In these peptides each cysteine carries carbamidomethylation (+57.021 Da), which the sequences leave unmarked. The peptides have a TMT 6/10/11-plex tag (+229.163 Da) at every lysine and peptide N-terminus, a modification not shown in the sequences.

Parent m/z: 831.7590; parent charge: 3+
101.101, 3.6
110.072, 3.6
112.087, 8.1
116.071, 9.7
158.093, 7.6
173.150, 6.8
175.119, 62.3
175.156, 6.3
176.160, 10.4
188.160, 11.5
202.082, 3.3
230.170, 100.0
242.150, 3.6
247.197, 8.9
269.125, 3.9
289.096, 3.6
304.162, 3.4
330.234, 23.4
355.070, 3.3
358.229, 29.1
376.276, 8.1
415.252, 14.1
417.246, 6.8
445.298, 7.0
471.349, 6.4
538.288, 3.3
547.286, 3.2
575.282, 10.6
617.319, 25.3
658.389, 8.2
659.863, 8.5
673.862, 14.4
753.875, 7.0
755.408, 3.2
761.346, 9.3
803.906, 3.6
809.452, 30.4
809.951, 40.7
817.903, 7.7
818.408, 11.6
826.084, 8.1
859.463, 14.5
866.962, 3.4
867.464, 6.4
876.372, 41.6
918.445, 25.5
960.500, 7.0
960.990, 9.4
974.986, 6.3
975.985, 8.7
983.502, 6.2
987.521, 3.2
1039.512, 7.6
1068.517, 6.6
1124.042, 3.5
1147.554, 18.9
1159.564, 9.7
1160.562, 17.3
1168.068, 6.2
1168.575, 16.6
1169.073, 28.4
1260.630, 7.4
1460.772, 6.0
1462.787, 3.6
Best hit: QGCGEDKICQSNLQLER
Confidence: 0.99
Modified residues: only the fixed ones; Calculated monoisotopic mass: 2492.2517 Da; Mass error: +1.4 ppm; Explained intensity: 72%; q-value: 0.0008; From protein: Integrin alpha-7 (Itga7, A0A8V5L190); Species: Mus musculus; Residues whose order the peaks leave open: G4-E5, S11-N12
Labelled peaks: 112.087 (Imm-R-NH3); 158.093 (y1-NH3); 175.119 (y1); 202.082 (int SN); 230.170 (intact tag); 242.150 (int LQ); 289.096 (int CQ); 304.162 (y2); 330.234 (a1); 358.229 (b1); 415.252 (b2); 417.246 (y3); 471.349 (int KI); 547.286 (a3); 575.282 (b3); 617.319 (b7++); 658.389 (y5); 673.862 (b8++); 753.875 (b9++); 755.408 (y6-NH3); 761.346 (b5); 809.452 (y11++); 809.951 (y11++ iso1); 817.903 (b10++); 818.408 (b10++ iso1); 826.084 (precursor-NH3+++); 859.463 (y7); 866.962 (y12++); 867.464 (y12++ iso1); 876.372 (b6); 918.445 (b12++); 974.986 (b13++); 987.521 (y8); 1068.517 (y16++); 1147.554 (y9); 1260.630 (y10)

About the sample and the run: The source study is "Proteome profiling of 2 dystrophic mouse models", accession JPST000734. Sample from Mus musculus. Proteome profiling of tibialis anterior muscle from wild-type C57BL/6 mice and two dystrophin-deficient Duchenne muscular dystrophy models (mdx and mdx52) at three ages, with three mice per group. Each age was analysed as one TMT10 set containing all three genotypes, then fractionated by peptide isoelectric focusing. Sample details: strain: C57BL/6 background; material: tibialis anterior muscle; health: mixed: healthy and Duchenne muscular dystrophy models; time: 16 weeks of age; multiplexed genotypes: wild type, mdx, mdx52 (3 mice each); fraction: IEF fraction 61. Digestion enzyme: trypsin. How were the spectra acquired? On Q Exactive, using HCD.